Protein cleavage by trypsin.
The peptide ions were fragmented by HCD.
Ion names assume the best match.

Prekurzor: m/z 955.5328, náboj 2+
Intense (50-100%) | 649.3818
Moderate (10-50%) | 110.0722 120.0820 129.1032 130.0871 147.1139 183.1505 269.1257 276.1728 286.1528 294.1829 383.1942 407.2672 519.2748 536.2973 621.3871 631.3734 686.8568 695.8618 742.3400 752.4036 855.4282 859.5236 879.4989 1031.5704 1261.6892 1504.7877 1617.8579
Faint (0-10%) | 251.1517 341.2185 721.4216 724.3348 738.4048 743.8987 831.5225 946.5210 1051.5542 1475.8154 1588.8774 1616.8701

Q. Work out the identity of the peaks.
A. 110.0722 = immonium H | 120.0820 = immonium F | 129.1032 = y1-H2O | 130.0871 = y1-NH3 | 147.1139 = y1 | 251.1517 = internal-LH | 269.1257 = b2-NH3 | 276.1728 = y2-H2O | 286.1528 = b2 | 294.1829 = y2 | 341.2185 = internal-NLL | 383.1942 = internal-PIGD | 407.2672 = y3 | 519.2748 = b4-NH3 | 536.2973 = b4 | 621.3871 = a5 | 631.3734 = b5-H2O | 649.3818 = b5 | 686.8568 = b13-H2O²⁺ | 695.8618 = b13²⁺ | 721.4216 = y6 | 752.4036 = b14²⁺ | 831.5225 = a7 | 859.5236 = b7 | 879.4989 = y8 | 946.5210 = p-H2O²⁺ | 1031.5704 = b9 | 1051.5542 = y10 | 1261.6892 = y12

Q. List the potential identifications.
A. ERLHLPIGDSASNLLFK (confidence 99%)

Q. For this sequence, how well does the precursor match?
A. The theoretical m/z is 955.5283, which gives an error of +4.7 ppm.

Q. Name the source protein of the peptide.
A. CTP synthase 2 (CTPS2, Q9NRF8), residues 268 to 284.